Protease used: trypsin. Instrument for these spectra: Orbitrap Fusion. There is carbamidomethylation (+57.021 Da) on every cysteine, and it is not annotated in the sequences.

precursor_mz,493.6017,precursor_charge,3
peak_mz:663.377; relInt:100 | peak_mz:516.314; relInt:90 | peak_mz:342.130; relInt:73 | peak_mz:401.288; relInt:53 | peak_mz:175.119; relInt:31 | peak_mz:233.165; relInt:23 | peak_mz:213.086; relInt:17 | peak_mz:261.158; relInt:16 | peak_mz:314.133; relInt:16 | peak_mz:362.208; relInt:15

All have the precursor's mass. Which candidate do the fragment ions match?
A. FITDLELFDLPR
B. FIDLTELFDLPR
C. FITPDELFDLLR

Choice C (FITPDELFDLLR). Looking at matched b and y ions, we get 3 for A, 2 for B and 6 for C.

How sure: 0.99
Labelled peaks:
ion	m/z
y5	663.377
y4	516.314
internal-PDE	342.130
y3	401.288
y1	175.119
a2	233.165
internal-PD	213.086
b2	261.158
internal-TPD	314.133
b3	362.208